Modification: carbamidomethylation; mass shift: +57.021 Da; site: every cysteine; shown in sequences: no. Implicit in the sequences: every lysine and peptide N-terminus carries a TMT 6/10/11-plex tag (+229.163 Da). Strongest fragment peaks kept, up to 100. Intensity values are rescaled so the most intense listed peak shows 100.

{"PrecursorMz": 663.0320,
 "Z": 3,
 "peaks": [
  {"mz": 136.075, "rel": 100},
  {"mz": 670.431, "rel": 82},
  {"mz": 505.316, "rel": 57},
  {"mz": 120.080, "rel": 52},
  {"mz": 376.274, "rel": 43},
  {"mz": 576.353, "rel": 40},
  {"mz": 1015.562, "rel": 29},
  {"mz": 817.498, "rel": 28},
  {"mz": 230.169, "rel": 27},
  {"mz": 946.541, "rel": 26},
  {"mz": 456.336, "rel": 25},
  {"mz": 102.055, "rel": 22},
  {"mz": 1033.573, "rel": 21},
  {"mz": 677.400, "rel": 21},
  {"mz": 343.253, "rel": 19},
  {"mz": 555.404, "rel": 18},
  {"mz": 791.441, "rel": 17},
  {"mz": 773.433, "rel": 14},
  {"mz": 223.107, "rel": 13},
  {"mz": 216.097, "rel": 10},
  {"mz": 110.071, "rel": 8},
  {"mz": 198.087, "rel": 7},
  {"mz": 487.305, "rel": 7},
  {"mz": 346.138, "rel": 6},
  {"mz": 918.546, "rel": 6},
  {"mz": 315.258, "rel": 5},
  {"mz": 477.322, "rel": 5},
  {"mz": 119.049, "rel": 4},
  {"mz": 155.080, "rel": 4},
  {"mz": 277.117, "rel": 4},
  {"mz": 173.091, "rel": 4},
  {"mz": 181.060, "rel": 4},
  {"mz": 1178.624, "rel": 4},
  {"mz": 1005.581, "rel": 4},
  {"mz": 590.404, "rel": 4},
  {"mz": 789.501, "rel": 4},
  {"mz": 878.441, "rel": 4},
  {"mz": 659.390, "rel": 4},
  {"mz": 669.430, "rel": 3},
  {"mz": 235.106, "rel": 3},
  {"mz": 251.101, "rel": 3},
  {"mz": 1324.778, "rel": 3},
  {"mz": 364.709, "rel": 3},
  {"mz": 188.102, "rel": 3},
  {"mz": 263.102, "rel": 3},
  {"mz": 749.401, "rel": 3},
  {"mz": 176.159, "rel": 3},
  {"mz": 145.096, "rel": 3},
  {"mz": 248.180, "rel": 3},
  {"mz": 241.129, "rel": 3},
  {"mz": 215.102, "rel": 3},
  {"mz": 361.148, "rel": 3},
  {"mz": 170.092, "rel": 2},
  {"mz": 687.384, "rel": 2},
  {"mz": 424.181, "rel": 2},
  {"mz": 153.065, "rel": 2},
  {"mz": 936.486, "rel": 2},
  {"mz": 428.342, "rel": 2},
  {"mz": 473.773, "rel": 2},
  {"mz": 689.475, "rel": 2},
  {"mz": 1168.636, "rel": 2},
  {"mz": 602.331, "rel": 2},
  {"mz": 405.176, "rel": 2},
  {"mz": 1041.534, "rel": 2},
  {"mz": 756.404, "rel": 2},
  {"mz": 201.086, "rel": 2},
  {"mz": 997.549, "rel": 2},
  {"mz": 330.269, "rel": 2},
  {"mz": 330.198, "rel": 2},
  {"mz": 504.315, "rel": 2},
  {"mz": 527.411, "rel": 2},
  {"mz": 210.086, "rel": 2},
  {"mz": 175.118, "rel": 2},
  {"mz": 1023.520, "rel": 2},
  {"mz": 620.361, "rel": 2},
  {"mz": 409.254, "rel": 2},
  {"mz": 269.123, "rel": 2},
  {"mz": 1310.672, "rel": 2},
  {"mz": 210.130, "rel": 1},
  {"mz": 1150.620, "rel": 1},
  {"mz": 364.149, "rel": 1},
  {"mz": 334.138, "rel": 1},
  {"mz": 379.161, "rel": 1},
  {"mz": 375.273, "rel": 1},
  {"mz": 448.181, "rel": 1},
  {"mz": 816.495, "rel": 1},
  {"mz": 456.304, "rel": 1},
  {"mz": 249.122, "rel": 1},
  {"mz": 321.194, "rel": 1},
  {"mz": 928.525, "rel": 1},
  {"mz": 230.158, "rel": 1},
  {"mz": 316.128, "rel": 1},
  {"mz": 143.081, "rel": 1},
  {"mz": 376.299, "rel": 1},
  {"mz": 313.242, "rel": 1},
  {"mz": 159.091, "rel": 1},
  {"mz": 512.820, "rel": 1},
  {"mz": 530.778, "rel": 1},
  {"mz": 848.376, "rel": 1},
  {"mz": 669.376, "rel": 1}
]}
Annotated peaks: 376.274 -> y1; 505.316 -> y2; 576.353 -> y3; 677.400 -> y4; 791.441 -> y5; 1041.534 -> y7; 343.253 -> b1; 456.336 -> b2; 555.404 -> b3; 670.431 -> b4; 817.498 -> b5; 946.541 -> b6; 1033.573 -> b7; 1310.672 -> b9; 487.305 -> y2-H2O; 659.390 -> y4-H2O; 330.198 -> y4-H2O++; 773.433 -> y5-H2O; 936.486 -> y6-H2O; 1023.520 -> y7-H2O; 928.525 -> b6-H2O; 1015.562 -> b7-H2O; 1178.624 -> b8-H2O; 315.258 -> a1; 428.342 -> a2; 527.411 -> a3; 789.501 -> a5; 918.546 -> a6; 1005.581 -> a7; 145.096 -> TA-CO internal; 155.080 -> TA-H2O internal; 173.091 -> TA internal; 188.102 -> NT-CO internal; 198.087 -> NT-H2O internal; 201.086 -> AE internal; 215.102 -> VD internal; 216.097 -> NT internal; 223.107 -> SY-CO internal; 235.106 -> DF-CO internal; 249.122 -> FE-CO internal; 251.101 -> SY internal; 263.102 -> DF internal; 277.117 -> FE internal; 346.138 -> FES-H2O internal; 361.148 -> YNT-H2O internal; 364.149 -> FES internal; 379.161 -> YNT internal; 102.055 -> immonium E; 120.080 -> immonium F; 136.075 -> immonium Y; 230.169 -> intact tag
Putative IDs:
* LIVDFESYNTAEK [99%]
Chemical formula: C85[13C]8H145N17[15N]2O28 | Monoisotopic mass: 1986.0716 Da | Precursor error: +1.3 ppm | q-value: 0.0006 | From protein: VWFA domain-containing protein (NEMVEDRAFT_v1g94320, A7RUS4) | Position in protein: 66-78 | Organism: Nematostella vectensis | Measured neutral mass: 1986.074 Da | Order not shown by the fragments: none

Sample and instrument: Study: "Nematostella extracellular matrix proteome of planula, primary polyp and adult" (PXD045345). Derived from Nematostella vectensis. Conditions of this sample: material: decellularized mesoglea (extracellular matrix). The proteins had been digested by trypsin. Note that the instrument was Q Exactive.